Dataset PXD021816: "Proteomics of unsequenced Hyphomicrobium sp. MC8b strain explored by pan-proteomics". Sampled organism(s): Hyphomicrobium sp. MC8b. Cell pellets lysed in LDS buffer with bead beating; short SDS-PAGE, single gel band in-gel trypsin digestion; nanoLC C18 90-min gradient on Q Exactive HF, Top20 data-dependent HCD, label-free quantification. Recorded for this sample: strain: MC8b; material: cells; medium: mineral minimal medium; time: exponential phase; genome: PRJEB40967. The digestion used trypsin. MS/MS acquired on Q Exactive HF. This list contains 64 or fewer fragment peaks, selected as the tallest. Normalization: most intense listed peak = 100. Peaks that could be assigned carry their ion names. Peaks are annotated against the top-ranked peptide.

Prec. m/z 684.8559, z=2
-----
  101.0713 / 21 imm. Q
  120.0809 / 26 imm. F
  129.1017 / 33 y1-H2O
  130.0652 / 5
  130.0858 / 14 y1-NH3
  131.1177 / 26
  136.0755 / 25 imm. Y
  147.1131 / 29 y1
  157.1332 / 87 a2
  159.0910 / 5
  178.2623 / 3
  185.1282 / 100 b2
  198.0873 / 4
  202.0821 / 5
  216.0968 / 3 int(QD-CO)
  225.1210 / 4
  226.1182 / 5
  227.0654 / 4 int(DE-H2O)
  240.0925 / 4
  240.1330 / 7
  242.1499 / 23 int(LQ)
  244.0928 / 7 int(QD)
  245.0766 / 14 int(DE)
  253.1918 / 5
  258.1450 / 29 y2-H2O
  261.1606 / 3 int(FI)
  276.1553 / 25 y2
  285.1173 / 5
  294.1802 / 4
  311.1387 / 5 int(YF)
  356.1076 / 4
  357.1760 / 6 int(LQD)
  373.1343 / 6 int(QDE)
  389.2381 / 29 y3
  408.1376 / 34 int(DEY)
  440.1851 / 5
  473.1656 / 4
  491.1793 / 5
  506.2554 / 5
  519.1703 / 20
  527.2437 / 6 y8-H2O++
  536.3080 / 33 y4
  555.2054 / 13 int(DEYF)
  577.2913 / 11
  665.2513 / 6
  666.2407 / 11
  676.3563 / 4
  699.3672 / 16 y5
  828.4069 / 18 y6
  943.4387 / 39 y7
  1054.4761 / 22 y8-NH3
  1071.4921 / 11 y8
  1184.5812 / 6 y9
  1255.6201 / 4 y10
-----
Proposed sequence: IALQDEYFIEK 99%
Modified residues: none; Bond coverage: 10 of 10; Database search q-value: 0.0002; Precursor neutral mass: 1367.697 Da